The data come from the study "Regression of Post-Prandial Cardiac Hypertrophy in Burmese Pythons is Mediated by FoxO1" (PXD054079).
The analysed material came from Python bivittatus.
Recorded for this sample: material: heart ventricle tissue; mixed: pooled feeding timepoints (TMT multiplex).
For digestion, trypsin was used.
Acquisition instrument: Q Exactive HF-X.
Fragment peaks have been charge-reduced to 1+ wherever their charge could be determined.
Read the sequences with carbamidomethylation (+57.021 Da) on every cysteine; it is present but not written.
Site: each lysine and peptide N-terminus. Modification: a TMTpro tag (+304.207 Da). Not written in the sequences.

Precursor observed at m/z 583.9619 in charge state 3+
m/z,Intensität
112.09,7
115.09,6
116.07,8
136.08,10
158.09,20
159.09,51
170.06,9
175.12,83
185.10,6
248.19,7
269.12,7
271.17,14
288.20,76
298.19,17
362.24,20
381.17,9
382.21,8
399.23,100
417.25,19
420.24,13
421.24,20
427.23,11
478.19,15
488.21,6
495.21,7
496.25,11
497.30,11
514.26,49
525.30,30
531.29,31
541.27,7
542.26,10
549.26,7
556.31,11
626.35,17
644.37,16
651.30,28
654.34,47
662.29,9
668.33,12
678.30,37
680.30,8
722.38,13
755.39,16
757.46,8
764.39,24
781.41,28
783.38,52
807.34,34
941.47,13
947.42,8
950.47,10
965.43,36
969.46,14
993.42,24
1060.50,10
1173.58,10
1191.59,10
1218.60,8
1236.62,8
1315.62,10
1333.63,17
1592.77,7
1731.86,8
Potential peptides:
- GYEEWLLNEIR plus an aluminium ion in place of three protons (+23.958 Da), site not determined: 90%
Protein match: Alpha-actinin-2 (LOC103049266, A0A9F2WJN7) | Species: Python bivittatus | Neutral mass: 1748.864 Da
Peaks accounted for:
  112.09 imm(R-17)
  136.08 imm(Y)
  158.09 y1-17
  159.09 imm(W)
  175.12 y1
  271.17 y2-17
  288.20 y2
  362.24 b1
  399.23 y3-18
  417.25 y3
  497.30 a2
  514.26 y4-17
  525.30 b2
  531.29 y4
  626.35 a3
  644.37 y5
  654.34 b3
  757.46 y6
  807.34 b4
  965.43 a5
  993.42 b5
  1315.62 b8-18
  1333.63 b8